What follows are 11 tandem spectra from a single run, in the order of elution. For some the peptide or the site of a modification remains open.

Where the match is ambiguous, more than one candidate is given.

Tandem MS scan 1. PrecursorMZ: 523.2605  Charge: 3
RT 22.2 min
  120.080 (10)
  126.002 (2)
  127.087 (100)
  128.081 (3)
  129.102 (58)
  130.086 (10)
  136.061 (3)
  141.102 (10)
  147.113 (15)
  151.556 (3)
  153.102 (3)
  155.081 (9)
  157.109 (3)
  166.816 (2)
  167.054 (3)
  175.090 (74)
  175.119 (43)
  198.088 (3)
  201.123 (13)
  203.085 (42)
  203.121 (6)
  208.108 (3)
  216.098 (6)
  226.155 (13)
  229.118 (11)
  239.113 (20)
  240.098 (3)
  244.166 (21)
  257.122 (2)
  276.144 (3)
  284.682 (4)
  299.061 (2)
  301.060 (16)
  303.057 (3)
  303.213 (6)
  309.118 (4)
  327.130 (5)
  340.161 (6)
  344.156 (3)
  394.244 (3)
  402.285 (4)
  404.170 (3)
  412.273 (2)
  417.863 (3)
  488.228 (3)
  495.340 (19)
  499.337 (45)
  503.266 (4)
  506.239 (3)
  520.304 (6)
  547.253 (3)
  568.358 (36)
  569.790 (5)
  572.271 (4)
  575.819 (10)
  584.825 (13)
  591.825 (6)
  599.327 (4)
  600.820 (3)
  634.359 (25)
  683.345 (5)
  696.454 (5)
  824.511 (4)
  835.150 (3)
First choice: AMVESQQKS(ph)PVKR
ID confidence: firm
Molecular formula: C62H111N20O23PS
What each peak is:
  175.119 y1
  303.213 y2
  402.285 y3
  499.337 y4
  683.345 y11++
  203.085 b2
  157.109 y1-H2O
  568.358 y5-H3PO4
  284.682 y5-H3PO4++
  696.454 y6-H3PO4
  824.511 y7-H3PO4
  520.304 y9-H3PO4++
  584.825 y10-H3PO4++
  634.359 y11-H3PO4++
  175.090 a2
  198.088 int(SQ-H2O)
  201.123 int(VE-CO)
  216.098 int(SQ)
  229.118 int(VE)
  257.122 int(QQ)
  344.156 int(SQQ)

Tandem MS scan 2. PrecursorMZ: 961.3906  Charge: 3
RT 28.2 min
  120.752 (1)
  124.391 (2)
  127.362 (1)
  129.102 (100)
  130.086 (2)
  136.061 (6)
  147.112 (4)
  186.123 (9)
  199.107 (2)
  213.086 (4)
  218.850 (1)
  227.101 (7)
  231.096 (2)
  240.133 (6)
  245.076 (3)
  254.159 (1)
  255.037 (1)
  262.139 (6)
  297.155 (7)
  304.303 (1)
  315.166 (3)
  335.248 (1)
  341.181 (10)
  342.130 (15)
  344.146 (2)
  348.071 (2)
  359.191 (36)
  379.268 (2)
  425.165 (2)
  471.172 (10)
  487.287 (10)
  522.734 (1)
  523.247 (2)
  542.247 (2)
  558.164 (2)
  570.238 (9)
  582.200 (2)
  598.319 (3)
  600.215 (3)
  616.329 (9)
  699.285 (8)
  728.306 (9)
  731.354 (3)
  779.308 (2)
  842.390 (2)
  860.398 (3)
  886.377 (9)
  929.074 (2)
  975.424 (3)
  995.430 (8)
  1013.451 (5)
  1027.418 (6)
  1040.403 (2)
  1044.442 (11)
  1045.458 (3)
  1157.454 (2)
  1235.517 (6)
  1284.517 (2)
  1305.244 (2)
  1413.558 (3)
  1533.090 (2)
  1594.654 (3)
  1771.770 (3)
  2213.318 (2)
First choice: EGKPEDEVEPEDEEKS(ph)DEDEKPDK
ID confidence: good
Molecular formula: C114H177N28O57P
What each peak is:
  147.112 y1
  262.139 y2
  359.191 y3
  487.287 y4
  616.329 y5
  731.354 y6
  860.398 y7
  975.424 y8
  315.166 b3
  129.102 y1-H2O
  130.086 y1-NH3
  341.181 y3-H2O
  598.319 y5-H2O
  842.390 y7-H2O
  1044.442 y9-H3PO4
  886.377 y15-H3PO4++
  1235.517 y21-H3PO4++
  297.155 b3-H2O
  523.247 b5-H2O
  995.430 b9-H2O
  1027.418 b18-H3PO4++
  186.123 int(GK)
  199.107 int(PE-CO)
  213.086 int(PD)
  227.101 int(PE)
  245.076 int(ED)
  342.130 int(PED)
  344.146 int(DEV)
  471.172 int(PEDE)
  570.238 int(PEDEV)
  600.215 int(PEDEE)
  699.285 int(PEDEVE)
  728.306 int(PEDEEK)

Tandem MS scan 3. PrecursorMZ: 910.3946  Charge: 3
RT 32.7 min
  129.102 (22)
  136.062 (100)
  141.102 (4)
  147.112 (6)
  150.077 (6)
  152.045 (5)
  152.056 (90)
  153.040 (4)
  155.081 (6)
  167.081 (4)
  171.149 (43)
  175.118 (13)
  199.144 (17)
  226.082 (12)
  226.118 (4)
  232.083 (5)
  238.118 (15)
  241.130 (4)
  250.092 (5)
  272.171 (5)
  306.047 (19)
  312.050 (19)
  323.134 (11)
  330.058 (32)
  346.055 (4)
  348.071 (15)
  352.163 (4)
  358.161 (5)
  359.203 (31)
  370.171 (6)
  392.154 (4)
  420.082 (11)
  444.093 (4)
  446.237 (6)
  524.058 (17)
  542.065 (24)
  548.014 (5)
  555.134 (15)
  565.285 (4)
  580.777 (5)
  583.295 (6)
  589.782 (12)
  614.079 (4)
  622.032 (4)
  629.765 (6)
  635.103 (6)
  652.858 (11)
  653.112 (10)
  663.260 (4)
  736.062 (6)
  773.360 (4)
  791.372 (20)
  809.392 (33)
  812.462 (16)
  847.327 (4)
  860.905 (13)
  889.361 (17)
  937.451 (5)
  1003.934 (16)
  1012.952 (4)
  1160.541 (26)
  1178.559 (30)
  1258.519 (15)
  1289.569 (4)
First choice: VVNGPASPSESTSEEPGS(ph)QPEHSPSR
ID confidence: good
Molecular formula: C108H170N33O48P
What each peak is:
  175.118 y1
  359.203 y3
  446.237 y4
  583.295 y5
  809.392 y7
  937.451 y8
  1258.519 y11
  629.765 y11++
  199.144 b2
  565.285 y5-H2O
  791.372 y7-H2O
  1160.541 y11-H3PO4
  580.777 y11-H3PO4++
  1003.934 y19-H3PO4++
  171.149 a2
  226.118 int(GPA)

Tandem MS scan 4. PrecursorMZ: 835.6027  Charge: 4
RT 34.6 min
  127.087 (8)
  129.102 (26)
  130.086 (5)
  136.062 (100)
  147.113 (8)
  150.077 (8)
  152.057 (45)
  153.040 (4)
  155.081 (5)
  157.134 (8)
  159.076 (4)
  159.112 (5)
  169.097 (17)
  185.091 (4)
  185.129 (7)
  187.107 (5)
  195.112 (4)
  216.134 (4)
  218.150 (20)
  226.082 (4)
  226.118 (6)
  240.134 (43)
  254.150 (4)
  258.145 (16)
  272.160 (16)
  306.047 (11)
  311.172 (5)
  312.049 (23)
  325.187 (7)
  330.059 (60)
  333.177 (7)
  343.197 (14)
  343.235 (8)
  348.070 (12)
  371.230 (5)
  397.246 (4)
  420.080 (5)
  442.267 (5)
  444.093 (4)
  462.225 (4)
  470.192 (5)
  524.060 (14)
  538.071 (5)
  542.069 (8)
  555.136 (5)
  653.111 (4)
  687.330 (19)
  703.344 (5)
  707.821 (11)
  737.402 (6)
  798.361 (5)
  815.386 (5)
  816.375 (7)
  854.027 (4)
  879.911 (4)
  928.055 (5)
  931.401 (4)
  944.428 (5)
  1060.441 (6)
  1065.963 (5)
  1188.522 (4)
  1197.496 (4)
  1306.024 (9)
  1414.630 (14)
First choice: VSALAGPS(ph)SDDENEEESKPEKEDEPQEDAK
ID confidence: tentative
Competing matches: VSALAGPSS(ph)DDENEEESKPEKEDEPQEDAK - tentative
Too few site-determining ions to place the modification firmly.
What each peak is under the best match:
  147.113 y1
  218.150 y2
  333.177 y3
  462.225 y4
  687.330 y6
  816.375 y7
  931.401 y8
  1060.441 y9
  1414.630 y12
  707.821 y12++
  815.386 y14++
  879.911 y15++
  944.428 y16++
  1065.963 y18++
  187.107 b2
  258.145 b3
  371.230 b4
  442.267 b5
  129.102 y1-H2O
  130.086 y1-NH3
  798.361 y7-H2O
  169.097 b2-H2O
  240.134 b3-H2O
  159.112 a2
  343.235 a4
  226.118 int(AGP)
  254.150 int(SAL-H2O)
  272.160 int(SAL)
  343.197 int(SALA)
  470.192 int(DEPQ)

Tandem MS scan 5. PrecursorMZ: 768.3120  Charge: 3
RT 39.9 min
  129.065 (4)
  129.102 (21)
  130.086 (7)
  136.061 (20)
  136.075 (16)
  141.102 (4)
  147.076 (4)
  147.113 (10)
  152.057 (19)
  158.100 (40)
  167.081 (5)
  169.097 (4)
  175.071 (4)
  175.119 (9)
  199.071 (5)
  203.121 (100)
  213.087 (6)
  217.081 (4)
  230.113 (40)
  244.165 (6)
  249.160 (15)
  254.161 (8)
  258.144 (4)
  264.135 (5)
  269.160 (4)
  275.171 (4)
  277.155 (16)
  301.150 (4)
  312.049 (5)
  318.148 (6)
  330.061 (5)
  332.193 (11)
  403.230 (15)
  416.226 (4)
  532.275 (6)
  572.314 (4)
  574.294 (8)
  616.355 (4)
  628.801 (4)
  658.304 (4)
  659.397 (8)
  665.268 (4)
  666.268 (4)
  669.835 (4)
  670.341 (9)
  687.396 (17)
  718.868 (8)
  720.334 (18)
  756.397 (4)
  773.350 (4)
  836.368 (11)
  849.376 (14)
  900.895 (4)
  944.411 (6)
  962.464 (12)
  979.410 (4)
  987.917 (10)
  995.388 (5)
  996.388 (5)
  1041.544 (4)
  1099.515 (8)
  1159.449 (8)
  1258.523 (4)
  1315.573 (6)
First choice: MVSSEGS(ph)TESEHLEGMEAGQK
ID confidence: good
Competing matches: MVSSEGST(ph)ESEHLEGMEAGQK - speculative
Too few site-determining ions to place the modification firmly.
Molecular formula: C88H144N25O41PS2
What each peak is under the best match:
  147.113 y1
  275.171 y2
  332.193 y3
  403.230 y4
  532.275 y5
  720.334 y7
  849.376 y8
  962.464 y9
  1099.515 y10
  658.304 y12++
  773.350 y14++
  318.148 b3
  129.102 y1-H2O
  130.086 y1-NH3
  258.144 y2-NH3
  836.368 y16-H3PO4++
  900.895 y17-H3PO4++
  944.411 y18-H3PO4++
  987.917 y19-H3PO4++
  203.121 a2
  129.065 int(AG)
  147.076 int(SS-CO)
  175.071 int(SS)
  199.071 int(SE-H2O)
  217.081 int(SE)

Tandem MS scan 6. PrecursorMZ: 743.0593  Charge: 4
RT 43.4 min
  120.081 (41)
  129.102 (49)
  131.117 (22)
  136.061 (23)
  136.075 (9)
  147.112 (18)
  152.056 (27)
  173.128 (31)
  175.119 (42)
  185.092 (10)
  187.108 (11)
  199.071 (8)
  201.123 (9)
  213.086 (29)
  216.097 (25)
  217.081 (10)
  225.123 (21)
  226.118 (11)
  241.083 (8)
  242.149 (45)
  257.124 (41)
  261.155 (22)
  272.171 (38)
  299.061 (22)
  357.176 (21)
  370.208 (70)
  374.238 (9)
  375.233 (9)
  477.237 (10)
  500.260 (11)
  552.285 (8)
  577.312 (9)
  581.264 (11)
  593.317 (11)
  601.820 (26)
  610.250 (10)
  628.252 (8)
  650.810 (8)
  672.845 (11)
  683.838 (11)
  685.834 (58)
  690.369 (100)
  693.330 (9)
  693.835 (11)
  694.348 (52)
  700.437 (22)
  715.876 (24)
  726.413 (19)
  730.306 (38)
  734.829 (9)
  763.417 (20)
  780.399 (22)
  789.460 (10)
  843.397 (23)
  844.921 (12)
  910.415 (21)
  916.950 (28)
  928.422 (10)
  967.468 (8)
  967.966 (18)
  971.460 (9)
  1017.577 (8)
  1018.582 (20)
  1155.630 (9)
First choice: LQDSS(ph)DPDTGSEEEVSSRLS(ph)PPHSPR
ID confidence: speculative
Competing matches: LQDS(ph)SDPDTGSEEEVSSRLS(ph)PPHSPR - speculative; LQDSS(ph)DPDTGSEEEVS(ph)SRLSPPHSPR - speculative; LQDS(ph)SDPDTGSEEEVS(ph)SRLSPPHSPR - speculative
Too few site-determining ions to place the modification firmly.
What each peak is under the best match:
  175.119 y1
  272.171 y2
  593.317 y5
  690.369 y6
  650.810 y11++
  242.149 b2
  357.176 b3
  601.820 y11-H3PO4++
  715.876 y13-H3PO4++
  780.399 y14-H3PO4++
  844.921 y15-H3PO4++
  928.422 y16-H2O++
  916.950 y17-H3PO4++
  967.468 y18-H3PO4++
  225.123 b2-NH3
  628.252 b6-H3PO4
  967.966 y18-H3PO4++ M+1

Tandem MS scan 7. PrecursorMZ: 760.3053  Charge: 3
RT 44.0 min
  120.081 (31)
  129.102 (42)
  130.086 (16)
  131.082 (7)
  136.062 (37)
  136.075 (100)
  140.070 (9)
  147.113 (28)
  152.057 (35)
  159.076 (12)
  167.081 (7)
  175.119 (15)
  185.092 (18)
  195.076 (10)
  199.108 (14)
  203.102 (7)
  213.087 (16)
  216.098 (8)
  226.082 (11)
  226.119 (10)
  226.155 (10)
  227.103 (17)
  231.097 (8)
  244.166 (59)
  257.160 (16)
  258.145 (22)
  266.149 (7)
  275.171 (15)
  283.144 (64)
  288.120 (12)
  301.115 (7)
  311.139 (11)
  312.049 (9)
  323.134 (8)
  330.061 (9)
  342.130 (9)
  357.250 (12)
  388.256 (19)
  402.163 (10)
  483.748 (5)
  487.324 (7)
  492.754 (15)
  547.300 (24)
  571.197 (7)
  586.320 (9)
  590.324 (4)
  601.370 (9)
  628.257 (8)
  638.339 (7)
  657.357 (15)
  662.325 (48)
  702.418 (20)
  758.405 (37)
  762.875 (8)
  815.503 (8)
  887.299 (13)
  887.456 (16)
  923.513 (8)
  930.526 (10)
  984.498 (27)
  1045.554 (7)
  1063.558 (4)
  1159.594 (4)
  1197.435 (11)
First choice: YFDNKDDDS(ph)DPETANDLPK
ID confidence: firm
Molecular formula: C93H136N23O42P
What each peak is:
  147.113 y1
  244.166 y2
  357.250 y3
  586.320 y5
  657.357 y6
  758.405 y7
  984.498 y9
  492.754 y9++
  311.139 b2
  129.102 y1-H2O
  130.086 y1-NH3
  226.155 y2-H2O
  483.748 y9-H2O++
  1197.435 b10-H3PO4
  283.144 a2
  185.092 int(DP-CO)
  199.108 int(PE-CO)
  203.102 int(ET-CO)
  213.087 int(DP)
  227.103 int(PE)
  231.097 int(ET)
  301.115 int(AND)
  342.130 int(DPE)
  402.163 int(TAND)
  628.257 int(PETAND)
  120.081 F immonium
  136.075 Y immonium

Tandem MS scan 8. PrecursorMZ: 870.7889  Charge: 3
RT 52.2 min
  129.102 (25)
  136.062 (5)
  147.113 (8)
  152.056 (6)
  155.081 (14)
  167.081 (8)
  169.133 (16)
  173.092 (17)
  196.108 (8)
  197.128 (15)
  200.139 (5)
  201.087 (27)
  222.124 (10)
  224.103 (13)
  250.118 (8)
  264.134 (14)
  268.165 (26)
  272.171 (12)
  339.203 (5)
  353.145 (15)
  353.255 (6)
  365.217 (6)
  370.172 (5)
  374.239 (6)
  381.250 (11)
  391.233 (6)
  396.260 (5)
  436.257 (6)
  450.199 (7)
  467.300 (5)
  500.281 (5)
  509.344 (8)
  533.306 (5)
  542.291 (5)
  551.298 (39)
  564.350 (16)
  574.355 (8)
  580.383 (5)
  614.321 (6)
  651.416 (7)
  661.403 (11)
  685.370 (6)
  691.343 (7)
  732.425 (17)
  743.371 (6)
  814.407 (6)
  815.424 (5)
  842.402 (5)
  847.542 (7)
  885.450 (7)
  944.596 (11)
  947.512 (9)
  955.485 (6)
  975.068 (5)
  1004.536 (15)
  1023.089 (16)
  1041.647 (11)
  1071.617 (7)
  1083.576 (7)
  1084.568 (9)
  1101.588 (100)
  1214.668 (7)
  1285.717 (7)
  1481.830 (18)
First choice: AETS(ph)PPPVAAKPVALPGSQGTSLNLK
ID confidence: good
Competing matches: AET(ph)SPPPVAAKPVALPGSQGTSLNLK - speculative
Too few site-determining ions to place the modification firmly.
Molecular formula: C112H189N30O39P
What each peak is under the best match:
  147.113 y1
  374.239 y3
  574.355 y5
  732.425 y7
  947.512 y9
  1004.536 y10
  1101.588 y11
  551.298 y11++
  1214.668 y12
  1285.717 y13
  1481.830 y15
  1023.089 y21++
  1071.617 y22++
  201.087 b2
  129.102 y1-H2O
  1083.576 y11-H2O
  1084.568 y11-NH3
  542.291 y11-H2O++
  173.092 a2
  155.081 int(PG)
  169.133 int(PV-CO)
  197.128 int(PV)
  200.139 int(AK)
  268.165 int(PVA)
  339.203 int(PVAA)
  365.217 int(PPVA)
  370.172 int(PGSQ)
  381.250 int(PVAL)
  391.233 int(PPPV)
  396.260 int(AKPV)
  436.257 int(PPVAA)
  467.300 int(PVAAK)
  533.306 int(PPPVAA)
  564.350 int(PPVAAK)

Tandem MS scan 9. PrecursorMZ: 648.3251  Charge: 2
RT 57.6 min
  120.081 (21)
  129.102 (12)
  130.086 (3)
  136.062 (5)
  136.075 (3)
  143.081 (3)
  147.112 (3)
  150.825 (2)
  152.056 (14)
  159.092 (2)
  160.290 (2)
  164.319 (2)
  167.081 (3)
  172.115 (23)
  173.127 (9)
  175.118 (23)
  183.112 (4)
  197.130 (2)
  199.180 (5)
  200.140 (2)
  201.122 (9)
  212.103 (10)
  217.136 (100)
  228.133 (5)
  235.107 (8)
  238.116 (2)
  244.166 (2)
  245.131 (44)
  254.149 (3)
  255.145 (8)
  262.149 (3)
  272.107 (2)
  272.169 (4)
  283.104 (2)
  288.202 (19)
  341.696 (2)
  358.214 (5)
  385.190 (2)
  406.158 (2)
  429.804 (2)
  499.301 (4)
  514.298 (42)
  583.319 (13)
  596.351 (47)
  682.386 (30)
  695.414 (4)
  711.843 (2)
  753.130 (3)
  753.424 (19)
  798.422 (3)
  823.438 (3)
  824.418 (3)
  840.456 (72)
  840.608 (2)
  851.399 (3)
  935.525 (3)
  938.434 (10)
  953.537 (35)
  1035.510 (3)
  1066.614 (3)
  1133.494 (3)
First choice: MLISAVS(ph)PEIR
ID confidence: firm
Molecular formula: C53H95N14O19PS
What each peak is:
  175.118 y1
  288.202 y2
  514.298 y4
  851.399 y7
  938.434 y8
  245.131 b2
  358.214 b3
  583.319 y5-H3PO4
  682.386 y6-H3PO4
  341.696 y6-H3PO4++
  753.424 y7-H3PO4
  840.456 y8-H3PO4
  953.537 y9-H3PO4
  1066.614 y10-H3PO4
  217.136 a2
  173.127 int(IS-CO)
  183.112 int(IS-H2O)
  201.122 int(IS)

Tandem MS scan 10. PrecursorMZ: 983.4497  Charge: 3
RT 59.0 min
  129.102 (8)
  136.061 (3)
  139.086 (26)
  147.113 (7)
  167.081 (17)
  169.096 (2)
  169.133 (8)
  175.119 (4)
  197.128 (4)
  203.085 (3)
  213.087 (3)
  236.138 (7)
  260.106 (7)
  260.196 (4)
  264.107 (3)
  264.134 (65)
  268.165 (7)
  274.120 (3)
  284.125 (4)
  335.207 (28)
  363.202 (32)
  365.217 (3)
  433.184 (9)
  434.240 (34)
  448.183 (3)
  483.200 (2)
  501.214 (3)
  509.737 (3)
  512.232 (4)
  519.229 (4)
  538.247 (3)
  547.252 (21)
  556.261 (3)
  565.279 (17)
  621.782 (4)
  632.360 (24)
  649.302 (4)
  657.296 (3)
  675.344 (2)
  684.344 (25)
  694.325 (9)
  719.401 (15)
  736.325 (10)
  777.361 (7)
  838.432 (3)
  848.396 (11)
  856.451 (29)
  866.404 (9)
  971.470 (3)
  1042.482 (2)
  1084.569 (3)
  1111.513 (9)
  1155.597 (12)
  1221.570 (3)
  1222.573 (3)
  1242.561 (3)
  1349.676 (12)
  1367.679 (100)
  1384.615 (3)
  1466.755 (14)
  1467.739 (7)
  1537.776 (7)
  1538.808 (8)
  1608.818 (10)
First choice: S(ph)PPVAMETASTGMAAVPDALDHSPSSTLK
ID confidence: firm
Molecular formula: C121H199N32O47PS2
What each peak is:
  147.113 y1
  260.196 y2
  632.360 y6
  719.401 y7
  856.451 y8
  971.470 y9
  1084.569 y10
  1155.597 y11
  1367.679 y13
  684.344 y13++
  1466.755 y14
  1537.776 y15
  1608.818 y16
  129.102 y1-H2O
  838.432 y8-H2O
  1349.676 y13-H2O
  675.344 y13-H2O++
  167.081 b2-H3PO4
  264.134 b3-H3PO4
  363.202 b4-H3PO4
  434.240 b5-H3PO4
  565.279 b6-H3PO4
  694.325 b7-H3PO4
  866.404 b9-H3PO4
  1111.513 b12-H3PO4
  1242.561 b13-H3PO4
  1384.615 b15-H3PO4
  169.133 int(PV-CO)
  197.128 int(PV)
  203.085 int(AM)
  213.087 int(PD)
  260.106 int(GMA)
  268.165 int(PVA)
  274.120 int(MAA)
  284.125 int(PDA)
  365.217 int(PPVA)
  512.232 int(PDALD)

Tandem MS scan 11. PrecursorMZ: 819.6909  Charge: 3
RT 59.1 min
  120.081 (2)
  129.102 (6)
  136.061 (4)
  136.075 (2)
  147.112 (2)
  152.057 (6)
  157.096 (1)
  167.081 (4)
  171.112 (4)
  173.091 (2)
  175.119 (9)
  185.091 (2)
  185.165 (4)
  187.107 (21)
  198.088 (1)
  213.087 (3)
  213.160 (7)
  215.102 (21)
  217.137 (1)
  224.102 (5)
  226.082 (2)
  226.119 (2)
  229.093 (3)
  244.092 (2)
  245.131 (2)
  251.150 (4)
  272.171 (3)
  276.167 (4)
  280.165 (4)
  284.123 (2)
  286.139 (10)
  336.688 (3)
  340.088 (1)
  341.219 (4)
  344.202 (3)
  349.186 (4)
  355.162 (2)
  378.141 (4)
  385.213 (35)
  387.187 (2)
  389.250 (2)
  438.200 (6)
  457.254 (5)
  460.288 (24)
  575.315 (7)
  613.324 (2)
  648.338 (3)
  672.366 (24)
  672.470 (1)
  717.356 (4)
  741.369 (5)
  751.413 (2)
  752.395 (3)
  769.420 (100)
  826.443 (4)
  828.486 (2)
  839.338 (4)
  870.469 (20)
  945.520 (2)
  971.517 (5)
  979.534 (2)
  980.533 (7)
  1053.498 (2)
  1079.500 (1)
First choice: DVATS(ph)PIS(ph)PTENNTTPPDALTR
ID confidence: good
Competing matches: DVATS(ph)PISPT(ph)ENNTTPPDALTR - speculative
Too few site-determining ions to place the modification firmly.
Molecular formula: C96H159N27O44P2
What each peak is under the best match:
  175.119 y1
  276.167 y2
  389.250 y3
  460.288 y4
  575.315 y5
  672.366 y6
  336.688 y6++
  769.420 y7
  385.213 y7++
  870.469 y8
  971.517 y9
  215.102 b2
  286.139 b3
  387.187 b4
  751.413 y7-H2O
  752.395 y7-NH3
  187.107 a2
  171.112 int(VA)
  173.091 int(AT)
  185.091 int(PD-CO)
  213.087 int(PD)
  226.082 int(EN-H2O)
  229.093 int(NN)
  244.092 int(EN)
  284.123 int(PDA)
  340.088 int(ATS(ph))
  378.141 int(S(ph)PI)

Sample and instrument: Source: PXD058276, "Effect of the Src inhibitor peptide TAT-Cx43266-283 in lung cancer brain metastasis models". The sample was prepared from Mus musculus. The peptides come from proteins digested with trypsin. Measured on Q Exactive.